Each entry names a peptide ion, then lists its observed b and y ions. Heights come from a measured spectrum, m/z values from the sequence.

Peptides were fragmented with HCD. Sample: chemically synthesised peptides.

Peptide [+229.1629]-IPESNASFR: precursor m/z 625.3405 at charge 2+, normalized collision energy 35
    (175.1190, 25) = y1
    (322.1874, 5) = y2
    (343.2543, 86) = b1
    (409.2194, 3) = y3
    (440.3070, 1) = b2
    (454.2170, 3) = y8++
    (480.2565, 4) = y4
    (569.3496, 9) = b3
    (594.2994, 3) = y5
    (656.3817, 4) = b4
    (681.3315, 20) = y6
    (770.4246, 8) = b5
    (810.3741, 4) = y7
    (841.4617, 4) = b6
    (907.4268, 100) = y8
    (928.4937, 5) = b7
    (1075.5621, 3) = b8

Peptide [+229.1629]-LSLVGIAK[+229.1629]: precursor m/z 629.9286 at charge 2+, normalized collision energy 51
    (343.2543, 68) = b1
    (376.2757, 28) = y1
    (430.2863, 100) = b2
    (447.3128, 24) = y2
    (543.3704, 39) = b3
    (560.3969, 4) = y3
    (617.4184, 13) = y4
    (642.4388, 15) = b4
    (699.4603, 20) = b5
    (716.4868, 4) = y5
    (812.5443, 2) = b6
    (916.6029, 1) = y7

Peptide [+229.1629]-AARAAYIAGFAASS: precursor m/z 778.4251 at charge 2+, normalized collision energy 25
    (193.0819, 7) = y2
    (264.1190, 2) = y3
    (301.2073, 2) = b1
    (335.1561, 3) = y4
    (473.7872, 4) = b7++
    (482.2245, 1) = y5
    (509.3058, 4) = b8++
    (528.3455, 1) = b3
    (537.8165, 5) = b9++
    (539.2460, 2) = y6
    (610.2831, 3) = y7
    (611.3507, 24) = b10++
    (646.8693, 64) = b11++
    (670.4198, 2) = b5
    (682.3878, 100) = b12++
    (725.9039, 71) = b13++
    (833.4831, 3) = b6
    (946.5671, 4) = b7
    (1017.6043, 4) = b8
    (1074.6257, 2) = b9
    (1221.6942, 3) = b10
    (1292.7313, 3) = b11

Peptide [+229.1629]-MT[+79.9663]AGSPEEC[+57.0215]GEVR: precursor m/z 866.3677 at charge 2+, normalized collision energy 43
    (175.1190, 100) = y1
    (274.1874, 86) = y2
    (361.2107, 48) = b1
    (460.2514, 15) = y4
    (620.2820, 38) = y5
    (749.3246, 25) = y6
    (975.4200, 34) = y8
    (1062.4520, 10) = y9
    (1119.4735, 14) = y10
    (1190.5106, 21) = y11

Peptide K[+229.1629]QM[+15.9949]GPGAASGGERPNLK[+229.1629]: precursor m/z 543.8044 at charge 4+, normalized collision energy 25
    (243.6655, 6) = b2++
    (317.1832, 18) = b3++
    (345.6939, 14) = b4++
    (376.2757, 3) = y1
    (394.2203, 3) = b5++
    (396.2296, 2) = y9+++
    (422.7310, 8) = b6++
    (458.2496, 26) = b7++
    (486.3238, 44) = b2
    (493.7682, 13) = b8++
    (494.9457, 50) = y13+++
    (513.9529, 14) = y14+++
    (521.8140, 4) = y7++
    (537.2842, 8) = b9++
    (550.3247, 28) = y8++
    (562.9647, 14) = y15+++
    (593.8407, 72) = y9++
    (629.3593, 100) = y10++
    (633.3591, 15) = b3
    (664.8778, 26) = y11++
    (690.3806, 23) = b4
    (693.3885, 27) = y12++
    (741.9149, 69) = y13++
    (770.4257, 57) = y14++
    (843.9434, 5) = y15++
    (844.4548, 6) = b6

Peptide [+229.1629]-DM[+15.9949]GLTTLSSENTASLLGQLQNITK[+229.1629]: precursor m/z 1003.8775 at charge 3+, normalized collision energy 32
    (345.1971, 5) = b1
    (376.2757, 73) = y1
    (477.3234, 100) = y2
    (590.4075, 24) = y3
    (662.3381, 20) = b4
    (704.4504, 55) = y4
    (763.3857, 13) = b5
    (832.5090, 58) = y5
    (864.4334, 17) = b6
    (945.5930, 36) = y6
    (973.5414, 7) = y16++
    (977.5175, 51) = b7
    (1064.5496, 31) = b8
    (1073.6516, 13) = y7
    (1130.6731, 68) = y8
    (1151.5815, 9) = b9
    (1243.7572, 22) = y9
    (1280.6241, 12) = b10
    (1356.8412, 6) = y10

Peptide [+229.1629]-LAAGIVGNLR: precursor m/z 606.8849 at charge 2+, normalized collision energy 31
    (175.1190, 40) = y1
    (288.2030, 6) = y2
    (343.2543, 55) = b1
    (402.2459, 2) = y3
    (414.2914, 35) = b2
    (459.2674, 8) = y4
    (485.3285, 22) = b3
    (542.3500, 28) = b4
    (558.3358, 11) = y5
    (655.4340, 72) = b5
    (671.4199, 6) = y6
    (728.4413, 33) = y7
    (754.5024, 37) = b6
    (799.4785, 44) = y8
    (811.5239, 20) = b7
    (870.5156, 100) = y9
    (925.5668, 38) = b8
    (1038.6509, 19) = b9

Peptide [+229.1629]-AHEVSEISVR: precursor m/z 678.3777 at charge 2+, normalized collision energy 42
    (175.1190, 100) = y1
    (274.1874, 13) = y2
    (301.2073, 55) = b1
    (361.2194, 10) = y3
    (377.2083, 22) = b5++
    (438.2662, 37) = b2
    (441.7296, 20) = b6++
    (474.3035, 41) = y4
    (498.2716, 4) = b7++
    (528.2776, 5) = y9++
    (567.3088, 55) = b3
    (603.3461, 4) = y5
    (666.3773, 23) = b4
    (690.3781, 17) = y6
    (753.4092, 10) = b5
    (789.4465, 33) = y7
    (882.4518, 32) = b6
    (918.4891, 22) = y8
    (995.5359, 6) = b7
    (1055.5480, 23) = y9

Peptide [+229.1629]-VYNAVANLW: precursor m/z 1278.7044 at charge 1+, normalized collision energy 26
    (329.2386, 9) = b1
    (492.3019, 9) = b2
    (606.3448, 14) = b3
    (677.3820, 38) = b4
    (776.4504, 72) = b5
    (847.4875, 52) = b6
    (950.4730, 3) = y8
    (961.5305, 69) = b7
    (1074.6145, 100) = b8

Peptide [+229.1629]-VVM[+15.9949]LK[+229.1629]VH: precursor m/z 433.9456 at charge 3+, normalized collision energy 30
    (156.0768, 100) = y1
    (255.1452, 20) = y2
    (306.7052, 4) = y3++
    (329.2386, 9) = b1
    (363.2472, 2) = y4++
    (428.3070, 16) = b2
    (486.2991, 2) = y6++
    (523.3458, 75) = b5++
    (572.8801, 58) = b6++
    (575.3424, 18) = b3
    (612.4031, 5) = y3
    (688.4265, 1) = b4
    (725.4871, 1) = y4

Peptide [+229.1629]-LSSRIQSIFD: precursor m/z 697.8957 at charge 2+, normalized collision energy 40
    (134.0448, 4) = y1
    (281.1132, 69) = y2
    (343.2543, 51) = b1
    (393.7554, 10) = b5++
    (430.2863, 24) = b2
    (457.7847, 49) = b6++
    (501.3007, 100) = b7++
    (517.3184, 21) = b3
    (557.8427, 60) = b8++
    (631.3770, 54) = b9++
    (673.4194, 10) = b4
    (786.5035, 8) = b5
    (878.4730, 8) = y7
    (914.5621, 6) = b6
    (965.5051, 10) = y8
    (1001.5941, 14) = b7
    (1052.5371, 36) = y9
    (1114.6782, 14) = b8